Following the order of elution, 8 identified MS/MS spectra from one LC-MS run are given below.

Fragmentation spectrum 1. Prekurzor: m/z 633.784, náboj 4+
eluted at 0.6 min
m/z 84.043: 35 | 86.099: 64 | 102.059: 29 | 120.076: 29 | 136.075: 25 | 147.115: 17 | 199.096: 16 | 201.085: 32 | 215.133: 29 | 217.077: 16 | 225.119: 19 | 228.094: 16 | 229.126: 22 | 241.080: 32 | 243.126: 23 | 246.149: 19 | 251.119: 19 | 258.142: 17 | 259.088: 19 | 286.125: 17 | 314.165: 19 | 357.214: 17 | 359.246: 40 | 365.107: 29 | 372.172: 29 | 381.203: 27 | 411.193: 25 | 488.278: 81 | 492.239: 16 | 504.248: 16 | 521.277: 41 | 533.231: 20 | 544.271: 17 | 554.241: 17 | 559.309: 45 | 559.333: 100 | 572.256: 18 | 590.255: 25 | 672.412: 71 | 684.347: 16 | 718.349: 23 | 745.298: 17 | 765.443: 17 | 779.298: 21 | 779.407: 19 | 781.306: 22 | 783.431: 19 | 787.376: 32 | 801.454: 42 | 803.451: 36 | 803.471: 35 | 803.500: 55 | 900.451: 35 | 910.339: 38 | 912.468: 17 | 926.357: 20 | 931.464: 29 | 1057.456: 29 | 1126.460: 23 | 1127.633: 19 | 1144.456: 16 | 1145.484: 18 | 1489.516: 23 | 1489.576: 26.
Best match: MFDSHYEFSSEELEEIAEIAR
How sure: 99%
Alternative assignments: none
Mods: none
Calculated monoisotopic mass: 2531.1162 Da
Bond coverage: 11 of 20
Order not fixed by the main ion series: M1-Y6, S10-E12, L13-E14, A20-R21
Ion assignments: 84.043 -> E-H2O immonium; 86.099 -> L/I immonium; 102.059 -> E immonium; 136.075 -> Y immonium; 229.126 -> y2-NH3; 246.149 -> y2; 251.119 -> a2; 359.246 -> y3; 488.278 -> y4; 559.309 -> y5; 672.412 -> y6; 745.298 -> b12²⁺; 781.306 -> b6; 783.431 -> y7-H2O; 801.454 -> y7; 910.339 -> b7; 912.468 -> y8-H2O; 1057.456 -> b8; 1126.460 -> b9-H2O; 1144.456 -> b9; 1489.576 -> b12

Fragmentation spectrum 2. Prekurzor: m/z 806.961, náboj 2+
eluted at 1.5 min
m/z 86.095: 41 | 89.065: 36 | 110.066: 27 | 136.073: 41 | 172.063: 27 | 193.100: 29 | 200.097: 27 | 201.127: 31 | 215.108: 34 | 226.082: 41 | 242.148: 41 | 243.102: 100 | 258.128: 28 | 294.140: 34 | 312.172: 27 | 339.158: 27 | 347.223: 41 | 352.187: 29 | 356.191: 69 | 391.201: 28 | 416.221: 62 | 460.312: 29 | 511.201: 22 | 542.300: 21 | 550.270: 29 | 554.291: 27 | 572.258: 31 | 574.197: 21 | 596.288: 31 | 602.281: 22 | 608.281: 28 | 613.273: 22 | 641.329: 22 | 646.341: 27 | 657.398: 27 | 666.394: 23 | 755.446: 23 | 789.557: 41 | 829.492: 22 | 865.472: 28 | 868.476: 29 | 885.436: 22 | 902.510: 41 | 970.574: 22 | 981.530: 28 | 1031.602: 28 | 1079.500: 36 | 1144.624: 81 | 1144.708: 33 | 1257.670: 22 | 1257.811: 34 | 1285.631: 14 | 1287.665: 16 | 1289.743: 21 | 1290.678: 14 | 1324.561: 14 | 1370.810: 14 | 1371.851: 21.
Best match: NGALLLEEEAILSLK
How sure: 99%
Alternative assignments: none
Mods: none
Calculated monoisotopic mass: 1611.9083 Da
Bond coverage: 6 of 14
Protein's organism: Helicobacter pylori
Order not fixed by the main ion series: N1-A3, L6-E7, E8-I11, S13-K15
Ion assignments: 86.095 -> L/I immonium; 215.108 -> a3; 226.082 -> b3-NH3; 242.148 -> int(GAL); 243.102 -> b3; 339.158 -> b4-NH3; 347.223 -> y3; 356.191 -> b4; 460.312 -> y4; 755.446 -> y7-H2O; 902.510 -> y8; 1144.624 -> y10; 1257.670 -> y11; 1370.810 -> y12

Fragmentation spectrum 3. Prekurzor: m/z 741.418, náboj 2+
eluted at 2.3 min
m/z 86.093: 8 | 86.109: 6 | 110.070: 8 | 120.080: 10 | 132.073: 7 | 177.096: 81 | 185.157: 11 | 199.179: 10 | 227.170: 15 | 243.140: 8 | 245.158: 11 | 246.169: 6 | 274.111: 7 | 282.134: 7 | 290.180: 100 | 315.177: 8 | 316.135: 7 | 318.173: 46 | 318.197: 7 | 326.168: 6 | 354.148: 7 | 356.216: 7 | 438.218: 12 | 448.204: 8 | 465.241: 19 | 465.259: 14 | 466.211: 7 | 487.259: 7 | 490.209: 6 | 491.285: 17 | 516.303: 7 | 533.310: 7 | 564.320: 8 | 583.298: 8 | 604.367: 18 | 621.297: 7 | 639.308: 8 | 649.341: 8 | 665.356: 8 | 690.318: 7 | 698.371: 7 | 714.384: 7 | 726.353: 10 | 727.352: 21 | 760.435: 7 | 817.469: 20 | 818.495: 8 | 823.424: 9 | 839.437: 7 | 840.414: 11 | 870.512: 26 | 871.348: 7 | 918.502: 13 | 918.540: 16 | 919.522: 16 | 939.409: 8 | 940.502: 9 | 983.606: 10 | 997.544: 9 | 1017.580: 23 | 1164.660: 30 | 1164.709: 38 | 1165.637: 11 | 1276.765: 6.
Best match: LGFFSLAPLEFLK
How sure: 90%
Alternative assignments: none
Mods: none
Calculated monoisotopic mass: 1480.8330 Da
Bond coverage: 3 of 12
Protein's organism: Helicobacter pylori
Order not fixed by the main ion series: L1-F3, S5-L6, A7-K13
Ion assignments: 86.093 -> a1; 120.080 -> F immonium; 290.180 -> a3; 318.173 -> b3; 465.241 -> b4; 665.356 -> b6; 817.469 -> y7; 1017.580 -> y9

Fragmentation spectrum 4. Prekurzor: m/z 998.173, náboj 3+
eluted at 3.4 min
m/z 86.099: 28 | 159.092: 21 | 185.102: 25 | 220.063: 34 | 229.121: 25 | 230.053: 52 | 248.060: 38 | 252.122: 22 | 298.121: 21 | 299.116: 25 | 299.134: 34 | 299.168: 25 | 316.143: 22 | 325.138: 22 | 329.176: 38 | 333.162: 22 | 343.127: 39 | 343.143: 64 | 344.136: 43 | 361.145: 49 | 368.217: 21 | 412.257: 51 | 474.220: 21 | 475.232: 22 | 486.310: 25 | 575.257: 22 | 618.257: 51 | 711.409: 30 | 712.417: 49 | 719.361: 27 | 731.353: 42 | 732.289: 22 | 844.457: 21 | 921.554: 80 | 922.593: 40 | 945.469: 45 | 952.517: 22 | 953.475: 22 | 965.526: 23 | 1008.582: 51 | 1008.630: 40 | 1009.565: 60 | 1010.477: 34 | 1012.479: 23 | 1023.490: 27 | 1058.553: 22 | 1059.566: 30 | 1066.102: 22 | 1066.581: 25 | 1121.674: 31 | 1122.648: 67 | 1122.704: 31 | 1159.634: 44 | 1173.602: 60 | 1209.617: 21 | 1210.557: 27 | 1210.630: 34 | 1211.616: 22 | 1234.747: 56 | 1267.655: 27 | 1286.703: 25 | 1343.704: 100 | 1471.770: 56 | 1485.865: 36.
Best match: C(cam)SIVDTWWQTETGGHIISPLPGATPIR
How sure: 90%
Alternative assignments: none
Mods: carbamidomethylation on C1
Calculated monoisotopic mass: 2991.4913 Da
Bond coverage: 10 of 26
Protein's organism: Helicobacter pylori
Order not fixed by the main ion series: C1-I3, V4-D5, T6-W7, W8-T12, G13-H15, P19-L20, P21-A23, T24-R27
Ion assignments: 86.099 -> L/I immonium; 159.092 -> W immonium; 230.053 -> b2-H2O; 299.168 -> y6-NH3²⁺; 333.162 -> a3; 343.143 -> b3-H2O; 361.145 -> b3; 368.217 -> y3-NH3; 474.220 -> int(TWW); 486.310 -> y4; 575.257 -> b5; 711.409 -> y7; 921.554 -> y9; 1008.582 -> y10; 1066.102 -> y20²⁺; 1121.674 -> y11; 1209.617 -> y22²⁺; 1234.747 -> y12; 1485.865 -> y15

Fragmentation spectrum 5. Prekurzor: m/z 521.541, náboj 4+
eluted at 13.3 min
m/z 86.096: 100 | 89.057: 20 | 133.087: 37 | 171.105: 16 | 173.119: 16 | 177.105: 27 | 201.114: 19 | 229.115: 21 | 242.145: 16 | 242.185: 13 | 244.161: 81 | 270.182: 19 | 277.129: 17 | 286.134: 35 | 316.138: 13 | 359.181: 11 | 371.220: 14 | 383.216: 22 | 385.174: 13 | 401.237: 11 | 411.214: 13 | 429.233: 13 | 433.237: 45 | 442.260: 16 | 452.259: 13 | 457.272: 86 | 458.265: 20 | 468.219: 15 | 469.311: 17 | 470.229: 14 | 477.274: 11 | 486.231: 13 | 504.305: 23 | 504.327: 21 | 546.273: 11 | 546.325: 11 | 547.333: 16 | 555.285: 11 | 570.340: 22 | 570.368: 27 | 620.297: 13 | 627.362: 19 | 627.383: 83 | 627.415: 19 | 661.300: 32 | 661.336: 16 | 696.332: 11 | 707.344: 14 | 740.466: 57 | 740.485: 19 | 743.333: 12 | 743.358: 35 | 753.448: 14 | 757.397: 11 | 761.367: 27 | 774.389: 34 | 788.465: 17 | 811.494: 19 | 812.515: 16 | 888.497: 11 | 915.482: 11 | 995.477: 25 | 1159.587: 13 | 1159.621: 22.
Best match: IDSISTGSLGLDLALGIGGVPK
How sure: 90%
Alternative assignments: none
Mods: none
Calculated monoisotopic mass: 2082.1572 Da
Bond coverage: 10 of 21
Protein's organism: Helicobacter pylori
Order not fixed by the main ion series: I1-D2, S3-I4, S5-S8, L9-D12, G18-V20, P21-K22
Ion assignments: 86.096 -> L/I immonium; 229.115 -> b2; 242.145 -> int(ALG); 244.161 -> y2; 286.134 -> int(GLD); 383.216 -> y4-NH3; 401.237 -> a4; 411.214 -> b4-H2O; 429.233 -> b4; 457.272 -> y5; 570.368 -> y6; 627.383 -> y7; 740.466 -> y8; 743.358 -> b8-H2O; 761.367 -> b8; 811.494 -> y9; 1159.587 -> b12

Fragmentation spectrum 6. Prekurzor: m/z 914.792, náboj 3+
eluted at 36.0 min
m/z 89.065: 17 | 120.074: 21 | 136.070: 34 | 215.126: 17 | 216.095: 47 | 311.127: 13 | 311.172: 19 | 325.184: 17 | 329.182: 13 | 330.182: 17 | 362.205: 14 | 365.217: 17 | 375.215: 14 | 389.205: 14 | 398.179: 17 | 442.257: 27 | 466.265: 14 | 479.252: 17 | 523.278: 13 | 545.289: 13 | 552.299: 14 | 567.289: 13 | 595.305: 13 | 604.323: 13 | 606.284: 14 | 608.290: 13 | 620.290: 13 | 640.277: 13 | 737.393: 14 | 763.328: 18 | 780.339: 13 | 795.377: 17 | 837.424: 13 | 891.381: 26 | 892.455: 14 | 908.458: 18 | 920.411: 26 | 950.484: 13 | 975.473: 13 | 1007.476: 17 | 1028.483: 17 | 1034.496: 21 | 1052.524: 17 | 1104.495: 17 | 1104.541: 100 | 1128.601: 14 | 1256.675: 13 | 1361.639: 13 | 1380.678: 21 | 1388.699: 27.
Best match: NTLIYPYSFYVYLPVKDGENFAK with an M+1 precursor
How sure: 85%
Alternative assignments: none
Mods: none
Calculated monoisotopic mass: 2740.3789 Da
Bond coverage: 11 of 22
Order not fixed by the main ion series: N1-T2, Y5-V11, Y12-L13, D17-G18, F21-K23
Ion assignments: 136.070 -> Y immonium; 216.095 -> b2; 311.172 -> b3-H2O; 329.182 -> b3; 365.217 -> y3; 442.257 -> b4; 479.252 -> y4; 608.290 -> y5; 763.328 -> y7-NH3; 780.339 -> y7; 891.381 -> y8-NH3; 908.458 -> y8; 1007.476 -> y9; 1104.541 -> y10; 1361.639 -> b11; 1380.678 -> y12

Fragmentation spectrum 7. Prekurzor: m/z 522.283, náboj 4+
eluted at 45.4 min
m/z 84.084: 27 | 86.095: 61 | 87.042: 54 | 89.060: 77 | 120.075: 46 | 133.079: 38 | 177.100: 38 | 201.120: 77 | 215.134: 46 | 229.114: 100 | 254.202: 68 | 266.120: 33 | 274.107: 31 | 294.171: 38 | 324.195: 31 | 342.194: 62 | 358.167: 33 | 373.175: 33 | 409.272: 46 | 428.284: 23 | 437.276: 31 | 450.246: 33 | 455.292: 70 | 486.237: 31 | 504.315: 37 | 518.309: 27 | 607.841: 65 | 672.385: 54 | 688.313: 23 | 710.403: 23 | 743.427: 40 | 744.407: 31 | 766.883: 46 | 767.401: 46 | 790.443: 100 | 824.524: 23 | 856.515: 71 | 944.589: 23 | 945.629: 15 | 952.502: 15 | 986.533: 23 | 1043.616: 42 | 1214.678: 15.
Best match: EVLIVDGFDLELAHQLFK
How sure: 90%
Alternative assignments: none
Mods: none
Calculated monoisotopic mass: 2085.1146 Da
Bond coverage: 8 of 17
Protein's organism: Helicobacter pylori
Order not fixed by the main ion series: E1-V2, D6-E11, H14-L16, F17-K18
Ion assignments: 86.095 -> L/I immonium; 201.120 -> a2; 229.114 -> b2; 266.120 -> int(HQ); 294.171 -> y2; 324.195 -> b3-H2O; 342.194 -> b3; 437.276 -> b4-H2O; 450.246 -> int(LAHQ); 455.292 -> b4; 518.309 -> y4-NH3; 672.385 -> y5; 743.427 -> y6; 766.883 -> y13²⁺; 767.401 -> b14-H2O²⁺; 856.515 -> y7

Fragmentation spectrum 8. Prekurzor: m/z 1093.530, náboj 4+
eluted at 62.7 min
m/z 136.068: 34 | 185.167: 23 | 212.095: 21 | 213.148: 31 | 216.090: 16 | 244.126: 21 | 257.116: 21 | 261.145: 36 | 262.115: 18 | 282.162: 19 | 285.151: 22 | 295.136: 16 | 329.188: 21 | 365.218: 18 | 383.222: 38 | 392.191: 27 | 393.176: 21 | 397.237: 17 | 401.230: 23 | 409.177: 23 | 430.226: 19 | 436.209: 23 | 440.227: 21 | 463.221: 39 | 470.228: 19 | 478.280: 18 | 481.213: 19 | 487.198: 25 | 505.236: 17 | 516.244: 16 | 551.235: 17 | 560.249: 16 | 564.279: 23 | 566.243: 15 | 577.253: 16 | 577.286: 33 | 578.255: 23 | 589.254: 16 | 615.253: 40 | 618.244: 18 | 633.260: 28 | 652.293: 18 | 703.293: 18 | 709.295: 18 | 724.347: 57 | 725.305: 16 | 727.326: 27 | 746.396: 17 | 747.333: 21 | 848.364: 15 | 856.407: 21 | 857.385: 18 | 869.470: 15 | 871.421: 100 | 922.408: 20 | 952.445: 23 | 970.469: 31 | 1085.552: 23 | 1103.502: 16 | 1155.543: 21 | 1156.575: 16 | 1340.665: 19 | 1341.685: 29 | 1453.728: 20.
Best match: VLSTIGSQTNYGTNTNFPNM(ox)QQQLTYLNAANVFFNAMNK
How sure: 90%
Alternative assignments: none
Mods: oxidation on M20
Calculated monoisotopic mass: 4370.0736 Da
Bond coverage: 11 of 38
Order not fixed by the main ion series: V1-T4, I5-Y26, N28-A29, A30-N31, N38-K39
Ion assignments: 185.167 -> a2; 244.126 -> y2-NH3; 261.145 -> y2; 285.151 -> int(ANV); 383.222 -> b4-H2O; 392.191 -> y3; 401.230 -> b4; 436.209 -> y7²⁺; 463.221 -> y4; 487.198 -> int(PNM(ox)Q); 560.249 -> y5-NH3; 577.286 -> y5; 615.253 -> int(PNM(ox)QQ); 724.347 -> y6; 869.470 -> b9-H2O; 871.421 -> y7; 970.469 -> y8; 1155.543 -> y10; 1340.665 -> y12; 1341.685 -> y12+i; 1453.728 -> y13

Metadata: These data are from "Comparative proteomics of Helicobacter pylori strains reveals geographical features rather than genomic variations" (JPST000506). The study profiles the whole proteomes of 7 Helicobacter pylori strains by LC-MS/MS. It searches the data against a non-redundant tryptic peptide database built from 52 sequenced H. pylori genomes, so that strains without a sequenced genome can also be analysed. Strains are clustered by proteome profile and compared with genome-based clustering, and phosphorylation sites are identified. Recorded for this sample: organism: Helicobacter pylori. Proteins were proteolysed with trypsin.